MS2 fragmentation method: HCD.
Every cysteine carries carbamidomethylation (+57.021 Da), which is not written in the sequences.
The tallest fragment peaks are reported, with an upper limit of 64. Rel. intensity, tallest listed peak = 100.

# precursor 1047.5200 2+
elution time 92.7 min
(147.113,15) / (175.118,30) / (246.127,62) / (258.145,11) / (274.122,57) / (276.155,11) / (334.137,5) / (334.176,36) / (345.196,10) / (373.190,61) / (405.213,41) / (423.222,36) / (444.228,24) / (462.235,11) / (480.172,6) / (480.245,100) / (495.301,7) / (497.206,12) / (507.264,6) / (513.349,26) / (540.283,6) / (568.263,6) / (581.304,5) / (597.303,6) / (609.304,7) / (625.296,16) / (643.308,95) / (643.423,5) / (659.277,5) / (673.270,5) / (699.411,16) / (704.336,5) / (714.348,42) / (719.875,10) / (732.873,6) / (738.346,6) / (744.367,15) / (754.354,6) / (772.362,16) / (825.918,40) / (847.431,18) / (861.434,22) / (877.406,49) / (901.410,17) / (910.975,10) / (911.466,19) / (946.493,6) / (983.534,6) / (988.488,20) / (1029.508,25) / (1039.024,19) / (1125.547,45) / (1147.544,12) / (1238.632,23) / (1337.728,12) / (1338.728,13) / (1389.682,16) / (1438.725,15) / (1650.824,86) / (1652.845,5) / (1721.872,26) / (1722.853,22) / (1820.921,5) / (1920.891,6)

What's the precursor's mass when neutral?
The expression (m/z − 1.00728) × 2 evaluates to 2093.025 Da.

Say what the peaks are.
{"175.118": "y1", "513.349": "y4", "699.411": "y6", "988.488": "y8", "1125.547": "y9", "1238.632": "y10", "719.875": "y12^2+", "1650.824": "y14", "825.918": "y14^2+", "1721.872": "y15", "861.434": "y15^2+", "1820.921": "y16", "910.975": "y16^2+", "274.122": "b2", "373.190": "b3", "444.228": "b4", "246.127": "a2", "345.196": "a3"}

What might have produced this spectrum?
CIVAPDTVIHCEGEPIKR - 99%